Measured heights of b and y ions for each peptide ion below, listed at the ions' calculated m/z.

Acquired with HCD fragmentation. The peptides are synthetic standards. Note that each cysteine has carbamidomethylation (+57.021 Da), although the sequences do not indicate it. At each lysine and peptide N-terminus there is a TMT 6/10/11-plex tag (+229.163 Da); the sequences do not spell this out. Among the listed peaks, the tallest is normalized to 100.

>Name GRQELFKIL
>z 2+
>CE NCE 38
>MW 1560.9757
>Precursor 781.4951
#m/z (Th)  intensity  assignment
287.192  6  b1
443.293  16  b2
571.351  6  b3
602.444  7  y3
638.403  6  y8 2+
659.406  100  b7 2+
700.394  22  b4
715.948  49  b8 2+
749.512  9  y4
813.478  6  b5
862.596  18  y5
960.546  9  b6
991.639  9  y6

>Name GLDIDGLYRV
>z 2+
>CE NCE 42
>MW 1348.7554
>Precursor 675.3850
#m/z (Th)  intensity  assignment
118.086  1  y1
274.187  9  y2
287.192  29  b1
400.276  16  b2
437.251  5  y3
515.303  100  b3
550.335  2  y4
607.356  93  y5
616.845  5  b9 2+
628.387  16  b4
722.383  4  y6
743.414  49  b5
800.435  56  b6
835.467  21  y7
913.519  19  b7
950.494  3  y8
1063.578  2  y9
1076.583  6  b8

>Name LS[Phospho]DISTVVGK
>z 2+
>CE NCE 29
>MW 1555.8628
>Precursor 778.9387
#m/z (Th)  intensity  assignment
343.254  67  b1
376.276  59  y1
433.297  88  y2
510.253  18  b2
532.366  68  y3
625.280  78  b3
631.434  34  y4
732.482  39  y5
738.364  33  b4
819.514  72  y6
932.598  100  y7
1047.625  46  y8
1124.580  22  b8
1214.623  8  y9

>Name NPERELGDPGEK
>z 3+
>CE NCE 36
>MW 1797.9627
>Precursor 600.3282
#m/z (Th)  intensity  assignment
330.200  5  y4 2+
344.213  8  b1
363.708  3  b4 2+
376.276  6  y1
428.230  2  b5 2+
505.318  1  y2
513.282  2  b7 2+
570.308  7  b3
570.796  100  b8 2+
615.338  2  y9 2+
659.393  62  y4
712.354  1  b11 2+
728.386  5  y11 2+
831.441  2  y6
1140.585  6  b8

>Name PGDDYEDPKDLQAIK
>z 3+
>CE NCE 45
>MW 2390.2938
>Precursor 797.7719
#m/z (Th)  intensity  assignment
376.276  100  y1
384.244  11  b2
401.273  6  y5 2+
489.360  32  y2
499.271  61  b3
560.397  29  y3
614.298  72  b4
637.416  4  y7 2+
685.942  27  y8 2+
688.456  13  y4
743.456  3  y9 2+
777.362  11  b5
795.888  11  b10 2+
801.540  20  y5
852.430  3  b11 2+
906.404  20  b6
916.567  10  y6
1021.431  77  b7

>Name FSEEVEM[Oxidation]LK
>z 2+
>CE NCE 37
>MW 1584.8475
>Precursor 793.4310
#m/z (Th)  intensity  assignment
376.276  70  y1
377.239  51  b1
464.271  25  b2
489.360  34  y2
593.313  42  b3
636.395  5  y3
722.356  100  b4
765.438  4  y4
821.424  56  b5
950.467  77  b6
993.549  2  y6
1097.502  6  b7
1122.591  1  y7
1209.623  5  y8
1210.586  4  b8

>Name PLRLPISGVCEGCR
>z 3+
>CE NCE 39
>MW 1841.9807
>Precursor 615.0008
#m/z (Th)  intensity  assignment
175.119  100  y1
298.708  61  b3 2+
335.150  4  y2
341.126  5  y5 2+
355.250  4  b4 2+
392.171  49  y3
403.776  14  b5 2+
440.307  19  b2
460.318  12  b6 2+
503.834  11  b7 2+
521.214  15  y4
532.345  31  b8 2+
581.879  30  b9 2+
596.408  4  b3
661.894  30  b10 2+
681.244  38  y5
726.416  26  b11 2+
754.926  23  b12 2+
780.313  6  y6
834.942  22  b13 2+
837.334  26  y7
924.366  61  y8
1037.450  9  y9
1063.682  5  b8
1134.503  26  y10
1247.587  7  y11

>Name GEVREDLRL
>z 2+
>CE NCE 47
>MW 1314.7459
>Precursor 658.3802
#m/z (Th)  intensity  assignment
132.102  4  y1
287.192  7  b1
288.203  100  y2
401.287  53  y3
416.234  30  b2
458.240  11  b6 2+
514.782  3  b7 2+
515.303  12  b3
516.314  6  y4
592.833  3  b8 2+
671.404  5  b4
800.446  4  b5
915.473  17  b6